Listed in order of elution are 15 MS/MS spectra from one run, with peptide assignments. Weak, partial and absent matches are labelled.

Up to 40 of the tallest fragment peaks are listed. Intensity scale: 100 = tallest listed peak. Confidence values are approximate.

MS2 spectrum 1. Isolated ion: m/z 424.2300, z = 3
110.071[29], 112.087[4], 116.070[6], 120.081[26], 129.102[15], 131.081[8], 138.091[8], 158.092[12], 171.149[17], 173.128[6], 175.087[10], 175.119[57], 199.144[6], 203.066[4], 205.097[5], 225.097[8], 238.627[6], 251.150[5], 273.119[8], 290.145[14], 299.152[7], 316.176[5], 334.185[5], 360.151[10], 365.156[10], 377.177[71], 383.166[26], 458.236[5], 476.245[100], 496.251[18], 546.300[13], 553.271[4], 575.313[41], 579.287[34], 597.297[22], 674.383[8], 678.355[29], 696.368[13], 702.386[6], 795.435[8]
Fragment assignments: 175.119 -> y1 +R, 290.145 -> y2 +D, 377.177 -> y3 +S, 476.245 -> y4 +V, 238.627 -> y4++, 575.313 -> y5 +V, 674.383 -> y6 +V, 383.166 -> b3 +(cam)-TSH, 496.251 -> b4 +I, 597.297 -> b5 +T, 299.152 -> b5++, 696.368 -> b6 +V, 795.435 -> b7 +V, 158.092 -> y1-NH3, 273.119 -> y2-NH3, 360.151 -> y3-NH3, 458.236 -> y4-H2O, 365.156 -> b3-H2O, 579.287 -> b5-H2O, 678.355 -> b6-H2O, 131.081 -> a1, 171.149 -> internal-VV-CO, 199.144 -> internal-VV, 203.066 -> internal-SD, 225.097 -> internal-SH, 251.150 -> internal-HI, 110.071 -> imm. H, 112.087 -> imm. R-NH3
Match: (cam)-TSHITVVVSDR (weak) or TSH(cam)ITVVVSDR (very weak)

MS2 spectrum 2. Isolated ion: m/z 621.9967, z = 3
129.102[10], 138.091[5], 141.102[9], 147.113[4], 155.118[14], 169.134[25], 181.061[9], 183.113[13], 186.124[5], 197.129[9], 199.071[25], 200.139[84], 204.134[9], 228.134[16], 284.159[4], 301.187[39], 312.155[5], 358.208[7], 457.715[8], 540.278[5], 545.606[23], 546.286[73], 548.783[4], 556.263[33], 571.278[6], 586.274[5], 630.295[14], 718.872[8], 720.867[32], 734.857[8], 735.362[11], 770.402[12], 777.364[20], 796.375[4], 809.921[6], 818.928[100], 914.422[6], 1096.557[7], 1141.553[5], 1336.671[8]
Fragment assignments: 147.113 -> y1 +K, 204.134 -> y2 +G, 301.187 -> y3 +P, 1096.557 -> y9, 548.783 -> y9++, 720.867 -> y13++, 770.402 -> y14++ +V, 818.928 -> y15++ +P, 546.286 -> y15+++, 228.134 -> b2 +NI, 129.102 -> y1-H2O, 186.124 -> y2-H2O, 284.159 -> y3-NH3, 809.921 -> y15-H2O++, 200.139 -> a2, 169.134 -> internal-PV-CO, 197.129 -> internal-PV
Match: NIPVGSTVH(cam)NVEMKPGK (very weak) or NIPVGSTVHNVEMK(cam)PGK (very weak) or NIPVGSTVHNVE(cam)MKPGK (very weak) or NIPVGSTVHNVEM(cam)KPGK (very weak)

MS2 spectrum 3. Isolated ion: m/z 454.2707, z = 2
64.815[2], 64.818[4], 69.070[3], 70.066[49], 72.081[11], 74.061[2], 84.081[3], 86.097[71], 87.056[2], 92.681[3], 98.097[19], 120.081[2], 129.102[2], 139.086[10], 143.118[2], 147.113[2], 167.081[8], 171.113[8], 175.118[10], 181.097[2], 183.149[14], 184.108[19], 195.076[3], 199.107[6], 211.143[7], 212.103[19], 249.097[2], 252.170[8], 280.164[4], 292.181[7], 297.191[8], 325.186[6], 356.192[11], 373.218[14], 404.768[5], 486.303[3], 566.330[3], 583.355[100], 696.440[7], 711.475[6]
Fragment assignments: 175.118 -> y1 +R, 373.218 -> y3 +PT, 486.303 -> y4 +L, 583.355 -> y5 +P, 292.181 -> y5++, 696.440 -> y6 +I, 212.103 -> b2 +(cam)-GP, 325.186 -> b3 +I, 356.192 -> y3-NH3, 566.330 -> y5-NH3, 87.056 -> a1, 184.108 -> a2, 297.191 -> a3, 171.113 -> internal-PT-CO, 181.097 -> internal-PT-H2O, 183.149 -> internal-PI-CO, 199.107 -> internal-PT, 211.143 -> internal-PI, 70.066 -> imm. P, 74.061 -> imm. T, 86.097 -> imm. L/I
Match: (cam)-GPIPLPTR (moderate)

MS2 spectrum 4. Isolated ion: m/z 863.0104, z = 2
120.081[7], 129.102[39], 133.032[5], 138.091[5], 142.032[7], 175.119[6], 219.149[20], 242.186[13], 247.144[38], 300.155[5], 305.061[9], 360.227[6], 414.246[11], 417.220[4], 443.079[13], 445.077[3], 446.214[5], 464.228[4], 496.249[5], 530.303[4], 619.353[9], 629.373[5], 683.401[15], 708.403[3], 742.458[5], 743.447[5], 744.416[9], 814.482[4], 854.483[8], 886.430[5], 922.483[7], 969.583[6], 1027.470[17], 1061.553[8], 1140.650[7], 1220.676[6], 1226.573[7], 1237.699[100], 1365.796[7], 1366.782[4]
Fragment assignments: 175.119 -> y1 +R, 417.220 -> y3 +NQ, 530.303 -> y4 +I, 629.373 -> y5 +V, 742.458 -> y6 +I, 969.583 -> y8 +GK(ac), 1140.650 -> y10 +GN, 1237.699 -> y11 +P, 619.353 -> y11++, 1365.796 -> y12 +K, 683.401 -> y12++, 247.144 -> b2 +VF, 360.227 -> b3 +I, 1220.676 -> y11-NH3, 219.149 -> a2, 242.186 -> internal-IK, 496.249 -> internal-PGNGK(ac), 120.081 -> imm. F
Match: VFIKPGNGK(ac)IVINQR (strong)
Molecular formula: C79H133N23O20
Precursor mass error: -2.0 ppm
Stretches of unproven order: V1-F2, G6-N7, G8-K9, N13-Q14

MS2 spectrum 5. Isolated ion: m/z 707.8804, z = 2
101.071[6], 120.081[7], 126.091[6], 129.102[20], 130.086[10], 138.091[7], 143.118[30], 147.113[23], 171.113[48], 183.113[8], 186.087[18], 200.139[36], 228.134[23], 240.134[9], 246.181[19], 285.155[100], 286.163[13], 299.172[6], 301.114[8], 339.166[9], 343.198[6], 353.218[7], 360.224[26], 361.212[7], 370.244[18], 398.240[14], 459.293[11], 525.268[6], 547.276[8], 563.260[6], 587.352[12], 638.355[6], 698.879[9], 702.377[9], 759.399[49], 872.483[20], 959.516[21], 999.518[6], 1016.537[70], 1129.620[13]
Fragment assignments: 147.113 -> y1 +K, 246.181 -> y2 +V, 360.224 -> y3 +N, 459.293 -> y4 +V, 587.352 -> y5 +Q, 702.377 -> y6 +D, 759.399 -> y7 +G, 872.483 -> y8 +L, 959.516 -> y9 +S, 1016.537 -> y10 +G, 1129.620 -> y11 +L, 171.113 -> b2 +VA, 129.102 -> y1-H2O, 130.086 -> y1-NH3, 343.198 -> y3-NH3, 999.518 -> y10-NH3, 525.268 -> b6-H2O, 638.355 -> b7-H2O, 143.118 -> a2, 698.879 -> parent-H2O++, 200.139 -> internal-QV-CO, 228.134 -> internal-QV, 301.114 -> internal-GDQ, 101.071 -> imm. Q
Match: VAN(deam)LGSLGDQVNVK (weak) or VANLGSLGDQVNVK at M+1 (weak)

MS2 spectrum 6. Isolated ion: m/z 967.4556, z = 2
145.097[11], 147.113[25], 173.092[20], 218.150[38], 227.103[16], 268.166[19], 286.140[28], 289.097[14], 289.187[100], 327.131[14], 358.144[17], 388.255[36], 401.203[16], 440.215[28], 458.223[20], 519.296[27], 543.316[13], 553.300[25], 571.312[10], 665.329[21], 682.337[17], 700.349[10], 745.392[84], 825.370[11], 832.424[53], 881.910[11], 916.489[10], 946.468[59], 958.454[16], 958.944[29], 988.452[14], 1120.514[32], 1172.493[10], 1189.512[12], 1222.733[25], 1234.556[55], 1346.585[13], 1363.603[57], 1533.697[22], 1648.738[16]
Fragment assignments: no assignments
Match: not identified

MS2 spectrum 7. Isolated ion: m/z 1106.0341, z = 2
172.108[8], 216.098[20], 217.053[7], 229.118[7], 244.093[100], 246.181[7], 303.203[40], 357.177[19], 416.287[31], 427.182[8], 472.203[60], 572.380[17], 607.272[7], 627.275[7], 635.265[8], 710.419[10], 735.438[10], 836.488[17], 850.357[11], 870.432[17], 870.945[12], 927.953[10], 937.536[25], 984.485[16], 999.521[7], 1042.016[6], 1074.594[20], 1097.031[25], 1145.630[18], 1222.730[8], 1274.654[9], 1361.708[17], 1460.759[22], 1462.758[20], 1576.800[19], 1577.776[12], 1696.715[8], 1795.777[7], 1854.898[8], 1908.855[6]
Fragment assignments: 246.181 -> y2 +VK, 303.203 -> y3 +G, 416.287 -> y4 +I, 572.380 -> y6 +GV, 735.438 -> y7 +Y, 836.488 -> y8 +T, 937.536 -> y9 +T, 1074.594 -> y10 +H, 1145.630 -> y11 +A, 1361.708 -> y13 +SE, 1462.758 -> y14 +T, 1576.800 -> y15 +N, 870.432 -> y16++ +Y, 1854.898 -> y17 +D, 927.953 -> y17++, 984.485 -> y18++ +I, 244.093 -> b2 +(cam)-AD, 357.177 -> b3 +I, 472.203 -> b4 +D, 635.265 -> b5 +Y, 850.357 -> b7 +NT, 1696.715 -> b15, 1795.777 -> b16 +V, 1908.855 -> b17 +I, 216.098 -> a2, 607.272 -> a5, 1097.031 -> parent-H2O++, 229.118 -> internal-DI
Match: (cam)-ADIDYNTSEAHTTYGVIGVK (very weak) or (cam)-ADIDYNTSEAHTTYGVLGVK (very weak)

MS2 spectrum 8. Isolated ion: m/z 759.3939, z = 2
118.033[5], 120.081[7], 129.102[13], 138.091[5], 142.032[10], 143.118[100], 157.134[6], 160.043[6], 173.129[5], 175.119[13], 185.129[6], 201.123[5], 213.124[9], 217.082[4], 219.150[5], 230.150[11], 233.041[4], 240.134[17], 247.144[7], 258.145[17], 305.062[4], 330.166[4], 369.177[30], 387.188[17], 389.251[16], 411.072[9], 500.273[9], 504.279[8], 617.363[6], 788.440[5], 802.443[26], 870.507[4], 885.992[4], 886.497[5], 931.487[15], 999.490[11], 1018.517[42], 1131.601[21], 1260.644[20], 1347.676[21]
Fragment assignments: 175.119 -> y1 +R, 389.251 -> y3 +TL, 504.279 -> y4 +D, 617.363 -> y5 +I, 802.443 -> y7 +GQ, 931.487 -> y8 +E, 1018.517 -> y9 +S, 1131.601 -> y10 +L, 1260.644 -> y11 +E, 1347.676 -> y12 +S, 258.145 -> b2 +(cam)-IS, 387.188 -> b3 +E, 500.273 -> b4 +L, 240.134 -> b2-H2O, 369.177 -> b3-H2O, 143.118 -> a1, 230.150 -> a2, 173.129 -> internal-LS-CO, 201.123 -> internal-LS, 217.082 -> internal-SE, 330.166 -> internal-SEL
Match: (cam)-ISELSEGQIDTLR (strong)
Molecular formula: C63H108N18O25
Precursor mass error: -0.0 ppm
Stretches of unproven order: G7-Q8, T11-L12

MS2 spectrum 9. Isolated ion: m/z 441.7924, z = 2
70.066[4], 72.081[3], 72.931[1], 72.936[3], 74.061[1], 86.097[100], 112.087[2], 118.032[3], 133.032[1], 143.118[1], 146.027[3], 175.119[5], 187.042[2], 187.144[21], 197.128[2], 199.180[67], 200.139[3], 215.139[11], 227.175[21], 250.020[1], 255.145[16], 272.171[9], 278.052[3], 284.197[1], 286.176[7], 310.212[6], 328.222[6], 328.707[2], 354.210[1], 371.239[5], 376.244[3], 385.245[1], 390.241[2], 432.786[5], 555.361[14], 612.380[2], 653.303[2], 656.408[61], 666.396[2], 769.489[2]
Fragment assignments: 175.119 -> y1 +R, 272.171 -> y2 +P, 371.239 -> y3 +V, 555.361 -> y5 +IA, 656.408 -> y6 +T, 328.707 -> y6++, 769.489 -> y7 +I, 385.245 -> y7++, 227.175 -> b2 +LI, 328.222 -> b3 +T, 255.145 -> y2-NH3, 354.210 -> y3-NH3, 376.244 -> y7-H2O++, 310.212 -> b3-H2O, 199.180 -> a2, 432.786 -> parent-H2O++, 187.144 -> internal-IT-CO, 197.128 -> internal-VP, 215.139 -> internal-IT, 284.197 -> internal-IAV, 286.176 -> internal-TIA, 70.066 -> imm. P, 72.081 -> imm. V, 74.061 -> imm. T, 86.097 -> imm. L/I, 112.087 -> imm. R-NH3
Match: LITIAVPR (very strong)
Molecular formula: C41H75N11O10
Precursor mass error: +0.5 ppm
Stretches of unproven order: I4-A5

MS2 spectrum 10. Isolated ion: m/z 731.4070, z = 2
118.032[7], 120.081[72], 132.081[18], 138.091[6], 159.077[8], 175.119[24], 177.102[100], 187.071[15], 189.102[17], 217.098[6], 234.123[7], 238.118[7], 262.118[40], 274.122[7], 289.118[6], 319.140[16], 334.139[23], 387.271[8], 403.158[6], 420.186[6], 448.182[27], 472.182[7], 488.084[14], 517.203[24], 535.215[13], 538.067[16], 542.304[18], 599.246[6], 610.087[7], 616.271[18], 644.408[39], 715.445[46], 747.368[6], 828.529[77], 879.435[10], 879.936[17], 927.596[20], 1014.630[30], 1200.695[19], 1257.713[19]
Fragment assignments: 175.119 -> y1 +R, 387.271 -> y3 +IV, 644.408 -> y6 +GSI, 715.445 -> y7 +A, 828.529 -> y8 +L, 927.596 -> y9 +V, 1014.630 -> y10 +S, 1200.695 -> y12 +GE, 1257.713 -> y13 +G, 262.118 -> b2 +(cam)-FG, 319.140 -> b3 +G, 448.182 -> b4 +E, 535.215 -> b5 +S, 747.368 -> b7 +VL, 517.203 -> b5-H2O, 616.271 -> b6-H2O, 177.102 -> a1, 234.123 -> a2, 420.186 -> a4, 159.077 -> internal-GE-CO, 187.071 -> internal-GE, 120.081 -> imm. F
Match: (cam)-FGGESVLAGSIIVR (strong)
Molecular formula: C65H108N18O20
Precursor mass error: +0.5 ppm
Stretches of unproven order: G9-I11, I12-V13

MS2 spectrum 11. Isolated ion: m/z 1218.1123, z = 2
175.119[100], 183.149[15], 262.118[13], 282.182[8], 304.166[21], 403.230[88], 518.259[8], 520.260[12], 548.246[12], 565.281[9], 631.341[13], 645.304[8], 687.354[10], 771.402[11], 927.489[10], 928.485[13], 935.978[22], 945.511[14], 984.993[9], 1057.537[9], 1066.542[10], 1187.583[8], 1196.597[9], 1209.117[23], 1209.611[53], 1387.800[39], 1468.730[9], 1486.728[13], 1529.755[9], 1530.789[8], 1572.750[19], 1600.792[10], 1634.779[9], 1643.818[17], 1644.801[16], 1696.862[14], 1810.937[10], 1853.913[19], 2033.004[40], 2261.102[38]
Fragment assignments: 175.119 -> y1 +R, 403.230 -> y3 +LD, 518.259 -> y4 +D, 631.341 -> y5 +L, 945.511 -> y8 +GTR, 687.354 -> y11++ +K(ac)EE, 935.978 -> y16++, 1066.542 -> y18++ +FN, 304.166 -> b3 +VGF, 565.281 -> b5 +FN, 2033.004 -> b18, 2261.102 -> b20 +LD, 928.485 -> y8-NH3, 1057.537 -> y9-NH3, 1572.750 -> y13-NH3, 1853.913 -> y16-NH3, 548.246 -> b5-NH3, 645.304 -> b6-NH3, 1209.117 -> parent-H2O++, 1209.611 -> parent-NH3++, 262.118 -> internal-FN, 282.182 -> internal-PIA
Match: VGFFNPIASEK(ac)EEGTRLDLDR (weak)

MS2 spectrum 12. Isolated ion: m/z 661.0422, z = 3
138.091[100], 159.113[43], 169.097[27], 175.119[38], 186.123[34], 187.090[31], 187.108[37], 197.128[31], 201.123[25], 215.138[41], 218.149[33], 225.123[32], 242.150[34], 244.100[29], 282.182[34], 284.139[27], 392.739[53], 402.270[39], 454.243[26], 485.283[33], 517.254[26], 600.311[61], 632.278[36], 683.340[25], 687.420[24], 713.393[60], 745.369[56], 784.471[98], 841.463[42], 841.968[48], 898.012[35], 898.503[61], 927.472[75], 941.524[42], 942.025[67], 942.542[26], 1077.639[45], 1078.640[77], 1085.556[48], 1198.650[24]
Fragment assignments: 218.149 -> y2 +AK, 402.270 -> y4 +AI, 687.420 -> y6 +WV, 784.471 -> y7 +P, 392.739 -> y7++, 1085.556 -> y10 +GED, 1198.650 -> y11 +L, 841.463 -> y15++, 898.012 -> y16++ +L, 941.524 -> y17++ +S, 187.108 -> b2 +VS, 201.123 -> y2-NH3, 169.097 -> b2-H2O, 282.182 -> b3-H2O, 159.113 -> a2, 454.243 -> internal-PWVA, 841.968 -> y15++ iso1, 942.025 -> y17++ iso1
Match: VSLGLK(cam)QLGEDPWVAIAK (moderate)

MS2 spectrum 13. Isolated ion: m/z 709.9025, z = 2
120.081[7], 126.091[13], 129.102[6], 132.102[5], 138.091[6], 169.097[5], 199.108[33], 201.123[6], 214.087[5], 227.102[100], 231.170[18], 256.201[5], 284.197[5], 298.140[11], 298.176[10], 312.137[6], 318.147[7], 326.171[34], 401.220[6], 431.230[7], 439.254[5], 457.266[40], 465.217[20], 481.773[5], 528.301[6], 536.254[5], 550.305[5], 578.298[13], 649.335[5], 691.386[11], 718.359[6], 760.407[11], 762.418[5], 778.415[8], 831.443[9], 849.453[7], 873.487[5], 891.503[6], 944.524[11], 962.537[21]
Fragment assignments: 132.102 -> y1 +L, 231.170 -> y2 +V, 457.266 -> y4 +PE, 528.301 -> y5 +A, 465.217 -> b3 +FM(ox)K(ac), 578.298 -> b4 +I, 691.386 -> b5 +I, 778.415 -> b6 +S, 891.503 -> b7 +L, 962.537 -> b8 +A, 481.773 -> b8++, 439.254 -> y4-H2O, 401.220 -> b3-CH4SO, 760.407 -> b6-H2O, 873.487 -> b7-H2O, 944.524 -> b8-H2O, 550.305 -> a4, 298.140 -> internal-APE, 326.171 -> internal-PEV, 431.230 -> internal-M(ox)K(ac)I, 120.081 -> imm. F, 126.091 -> imm. K(ac)-NH3
Match: FM(ox)K(ac)IISLAPEVL (strong)
Molecular formula: C67H111N13O18S
Precursor mass error: +1.0 ppm
Stretches of unproven order: F1-K3, P9-E10

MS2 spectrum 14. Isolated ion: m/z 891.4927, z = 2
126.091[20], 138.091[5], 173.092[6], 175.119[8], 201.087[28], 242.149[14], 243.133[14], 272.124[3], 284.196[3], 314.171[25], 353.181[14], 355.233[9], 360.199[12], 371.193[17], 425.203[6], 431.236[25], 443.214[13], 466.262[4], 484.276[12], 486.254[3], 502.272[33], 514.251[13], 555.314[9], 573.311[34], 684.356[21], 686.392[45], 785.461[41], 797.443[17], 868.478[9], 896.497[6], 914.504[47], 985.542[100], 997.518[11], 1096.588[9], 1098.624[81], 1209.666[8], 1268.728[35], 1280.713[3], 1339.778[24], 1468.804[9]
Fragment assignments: 175.119 -> y1 +R, 360.199 -> y3 +NA, 431.236 -> y4 +A, 502.272 -> y5 +A, 573.311 -> y6 +A, 686.392 -> y7 +L, 785.461 -> y8 +V, 914.504 -> y9 +E, 985.542 -> y10 +A, 1098.624 -> y11 +L, 1268.728 -> y12 +K(ac), 1339.778 -> y13 +A, 1468.804 -> y14 +E, 201.087 -> b2 +AE, 314.171 -> b3 +L, 443.214 -> b4 +E, 514.251 -> b5 +A, 684.356 -> b6 +K(ac), 797.443 -> b7 +L, 868.478 -> b8 +A, 997.518 -> b9 +E, 1096.588 -> b10 +V, 1209.666 -> b11 +L, 1280.713 -> b12 +A, 896.497 -> y9-H2O, 425.203 -> b4-H2O, 173.092 -> a2, 486.254 -> a5, 242.149 -> internal-AK(ac), 243.133 -> internal-EL, 284.196 -> internal-K(ac)L, 353.181 -> internal-EAK(ac)-H2O, 355.233 -> internal-AK(ac)L, 371.193 -> internal-EAK(ac), 484.276 -> internal-LEAK(ac), 126.091 -> imm. K(ac)-NH3
Match: AELEAK(ac)LAEVLAAANAR (strong)
Molecular formula: C77H132N22O26
Precursor mass error: +1.4 ppm
Stretches of unproven order: A1-E2, N15-A16

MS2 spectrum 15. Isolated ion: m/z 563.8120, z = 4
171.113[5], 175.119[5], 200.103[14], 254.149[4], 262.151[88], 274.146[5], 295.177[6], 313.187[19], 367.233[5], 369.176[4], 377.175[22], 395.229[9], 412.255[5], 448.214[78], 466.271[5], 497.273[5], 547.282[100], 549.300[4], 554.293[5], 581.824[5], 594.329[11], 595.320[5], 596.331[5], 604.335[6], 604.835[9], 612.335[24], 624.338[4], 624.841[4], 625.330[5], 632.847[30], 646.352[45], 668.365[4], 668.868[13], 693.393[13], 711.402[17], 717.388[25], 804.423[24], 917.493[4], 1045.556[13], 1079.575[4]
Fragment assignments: 175.119 -> y1 +R, 262.151 -> y2 +S, 377.175 -> y3 +D, 448.214 -> y4 +A, 547.282 -> y5 +V, 274.146 -> y5++, 646.352 -> y6 +V, 717.388 -> y7 +A, 804.423 -> y8 +S, 917.493 -> y9 +L, 1045.556 -> y11 +GA, 200.103 -> b2 +QA, 313.187 -> b3 +I, 412.255 -> b4 +V, 612.335 -> b6 +AE, 711.402 -> b7 +V, 1079.575 -> b11, 604.335 -> b12++ +K, 632.847 -> b13++ +G, 668.365 -> b14++ +A, 295.177 -> b3-H2O, 395.229 -> b4-NH3, 466.271 -> b5-NH3, 594.329 -> b6-H2O, 693.393 -> b7-H2O, 624.338 -> b13-NH3++, 171.113 -> internal-VA, 369.176 -> internal-SE(-h2o)VA, 624.841 -> b13-NH3++ iso1
Match: QAIVAEVSE(-h2o)VAKGALSAVVADSR (weak) or QAIVAEVS(-h2o)EVAKGALSAVVADSR (very weak)

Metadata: Recorded for this sample: method: data-dependent acquisition. The protein sample was treated with trypsin for digestion. Frag. method: HCD.